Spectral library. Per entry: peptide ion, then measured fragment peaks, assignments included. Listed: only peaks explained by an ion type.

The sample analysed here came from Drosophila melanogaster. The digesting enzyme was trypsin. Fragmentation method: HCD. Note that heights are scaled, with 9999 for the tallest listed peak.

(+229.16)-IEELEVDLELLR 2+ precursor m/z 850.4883
158.092 1527 (y(1)-NH3)
175.119 3039 (y(1))
230.170 9999 (cleaved tag)
271.176 1151 (y(2)-NH3)
315.259 2053 (a(1))
343.254 963 (b(1))
401.288 1252 (y(3))
472.297 1145 (b(2))
601.342 1954 (b(3))
643.414 3476 (y(5))
714.423 1243 (b(4))
843.465 2529 (b(5))
1057.566 1778 (b(7))
Reliability: 99%

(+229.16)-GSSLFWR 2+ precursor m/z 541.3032
112.087 1022 (imm. R-NH3)
120.081 6005 (imm. F)
158.093 1991 (y(1)-NH3)
159.092 7324 (imm. W)
175.119 9999 (y(1))
230.170 2039 (cleaved tag)
259.197 493 (a(1))
287.192 1069 (b(1))
288.156 326 (int(SSL))
306.161 567 (int(FW-CO))
334.156 564 (int(FW))
344.173 2095 (y(2)-NH3)
361.199 585 (y(2))
374.226 673 (b(2))
433.261 1048 (a(3))
443.247 806 (b(3)-H2O)
461.257 4628 (b(3))
491.241 505 (y(3)-NH3)
508.267 579 (y(3))
546.346 3709 (a(4))
556.331 677 (b(4)-H2O)
574.342 7020 (b(4))
693.416 2955 (a(5))
721.410 3693 (b(5))
795.415 439 (y(6))
Reliability: 99%